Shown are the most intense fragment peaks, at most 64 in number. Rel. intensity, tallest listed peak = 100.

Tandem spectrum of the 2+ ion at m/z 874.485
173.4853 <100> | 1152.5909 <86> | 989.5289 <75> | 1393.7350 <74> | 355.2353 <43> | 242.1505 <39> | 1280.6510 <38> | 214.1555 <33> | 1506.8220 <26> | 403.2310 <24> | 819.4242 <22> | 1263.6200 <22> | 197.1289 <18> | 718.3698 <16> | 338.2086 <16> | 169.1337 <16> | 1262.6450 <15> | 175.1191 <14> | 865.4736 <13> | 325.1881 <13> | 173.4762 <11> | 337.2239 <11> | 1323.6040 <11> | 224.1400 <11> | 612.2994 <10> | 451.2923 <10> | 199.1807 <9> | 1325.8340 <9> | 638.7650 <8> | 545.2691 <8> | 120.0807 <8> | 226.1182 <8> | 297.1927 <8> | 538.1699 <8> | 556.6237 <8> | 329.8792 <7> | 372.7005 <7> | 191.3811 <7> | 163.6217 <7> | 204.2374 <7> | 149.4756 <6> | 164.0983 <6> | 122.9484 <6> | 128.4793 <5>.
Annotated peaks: 175.1191 y1 +R, 403.2310 y3 +LD, 718.3698 y6 +LSD, 819.4242 y7 +T, 989.5289 y9 +GL, 1152.5909 y10 +Y, 1280.6510 y11 +Q, 1393.7350 y12 +L, 1506.8220 y13 +I, 242.1505 b2 +QL, 355.2353 b3 +I, 1262.6450 y11-H2O, 1263.6200 y11-NH3, 224.1400 b2-H2O, 337.2239 b3-H2O, 338.2086 b3-NH3, 451.2923 b4-NH3, 214.1555 a2, 865.4736 precursor-H2O^2+
Peptide call: QLILQYGLTLSDLDR
Conf.: 99%
Calculated monoisotopic mass: 1746.9516 Da; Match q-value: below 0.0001; Protein: Ribose-5-phosphate isomerase (RPIA, P49247); Order not fixed by the main ion series: Q1-L2, G7-L8, L10-D12, L13-D14

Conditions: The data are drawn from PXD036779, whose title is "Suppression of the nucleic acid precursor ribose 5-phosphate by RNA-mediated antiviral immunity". Sampled organism(s): Homo sapiens. The sample: strain: HEK293 (PKR suppressed); material: cells; time: 48 h after transfection; extract: GFP-Trap pull-down, tryptic digest. Peptides were produced with trypsin as the protease. Mass spectrometer used: Orbitrap Fusion.